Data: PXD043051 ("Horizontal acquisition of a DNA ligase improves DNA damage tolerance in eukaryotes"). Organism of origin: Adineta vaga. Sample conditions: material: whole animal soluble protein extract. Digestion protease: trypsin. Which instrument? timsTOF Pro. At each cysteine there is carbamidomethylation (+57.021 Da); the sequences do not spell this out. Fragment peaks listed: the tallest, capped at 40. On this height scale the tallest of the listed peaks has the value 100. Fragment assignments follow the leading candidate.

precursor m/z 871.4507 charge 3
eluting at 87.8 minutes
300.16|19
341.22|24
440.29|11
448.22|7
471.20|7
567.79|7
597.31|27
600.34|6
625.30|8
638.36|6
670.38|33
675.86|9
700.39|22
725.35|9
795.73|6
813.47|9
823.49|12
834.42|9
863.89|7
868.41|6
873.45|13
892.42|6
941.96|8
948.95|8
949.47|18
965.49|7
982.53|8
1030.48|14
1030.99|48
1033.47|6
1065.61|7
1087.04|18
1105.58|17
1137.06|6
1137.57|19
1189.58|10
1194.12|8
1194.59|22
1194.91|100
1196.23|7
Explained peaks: 341.22 = b3, 440.29 = b4, 795.73 = y19^3+, 948.95 = y15^2+, 965.49 = b16^2+, 1030.48 = y16^2+, 1087.04 = y17^2+
Ranked matches:
* LNLVIYYLKEDDLEHAYELMK	90%
Monoisotopic mass: 2611.3244 Da
Mass error: +2.3 ppm
Matched intensity: 15%
Bond coverage: 6 of 20
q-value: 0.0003
Precursor neutral mass: 2611.330 Da
Order taken from the database: L1-N2, Y7-A16, Y17-K21